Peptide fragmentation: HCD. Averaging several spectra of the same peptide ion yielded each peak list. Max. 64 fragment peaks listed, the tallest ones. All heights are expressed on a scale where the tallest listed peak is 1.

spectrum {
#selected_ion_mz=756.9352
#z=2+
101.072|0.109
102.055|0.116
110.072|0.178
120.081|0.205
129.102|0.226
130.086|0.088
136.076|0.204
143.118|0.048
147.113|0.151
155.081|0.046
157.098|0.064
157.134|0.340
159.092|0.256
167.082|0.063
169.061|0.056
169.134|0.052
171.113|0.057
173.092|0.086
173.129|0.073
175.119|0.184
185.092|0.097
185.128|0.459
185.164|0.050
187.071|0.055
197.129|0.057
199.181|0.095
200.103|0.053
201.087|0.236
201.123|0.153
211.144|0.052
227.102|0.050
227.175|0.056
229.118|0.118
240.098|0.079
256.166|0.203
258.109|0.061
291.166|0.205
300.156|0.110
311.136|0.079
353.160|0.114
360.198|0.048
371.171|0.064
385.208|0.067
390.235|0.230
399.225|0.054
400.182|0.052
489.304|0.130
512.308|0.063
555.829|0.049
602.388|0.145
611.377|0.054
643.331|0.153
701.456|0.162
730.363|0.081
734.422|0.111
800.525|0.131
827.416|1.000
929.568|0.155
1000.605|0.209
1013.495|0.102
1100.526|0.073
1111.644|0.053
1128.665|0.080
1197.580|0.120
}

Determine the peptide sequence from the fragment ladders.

At charge 2+, a precursor m/z of 756.9352 gives a neutral mass of 1511.856 Da.

Series: y; read from: C-terminus; start: water plus a proton (19.018):
y1 147.113: +128.095 = K
y3 291.166: +144.053 = maybe G + S; order not shown
y4 390.235: +99.069 = V
y5 489.304: +99.069 = V
y6 602.388: +113.084 = L/I
y7 701.456: +99.068 = V
y8 800.525: +99.069 = V
y9 929.568: +129.043 = E
y10 1000.605: +71.037 = A
y11 1128.665: +128.060 = Q
Delta mass, final y ion to intact peptide (MH+): 384.20 = residues not identified by this step

In the b series, reading runs from the N-terminus and begins at a proton (1.007):
b2 185.128: +184.121 = maybe A + L/I; order not shown
b3 256.166: +71.038 = A
b4 385.208: +129.042 = E

These singly charged ions give only part of the sequence: <gap 184.121>AEQAEVVLVV<gap 144.053>K. Each L may be isoleucine.

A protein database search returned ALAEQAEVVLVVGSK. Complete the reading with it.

- AL: calculated 184.121, observed 184.121
- GS: calculated 144.053, observed 144.053
The peptide's calculated mass is 1511.856 Da.

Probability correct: 99%
Explained peaks:
Q immonium	101.07
E immonium	102.06
y1-H2O	129.10
y1-NH3	130.09
y1	147.11
a2	157.13
b2	185.13
b3	256.17
y3	291.17
int. AEV	300.16
b4	385.21
y4	390.24
int. AEVV	399.23
int. AEQA	400.18
y5	489.30
y11-H2O++	555.83
y6	602.39
y7	701.46
y8	800.53
y9	929.57
y10	1000.61
y11-NH3	1111.64
y11	1128.67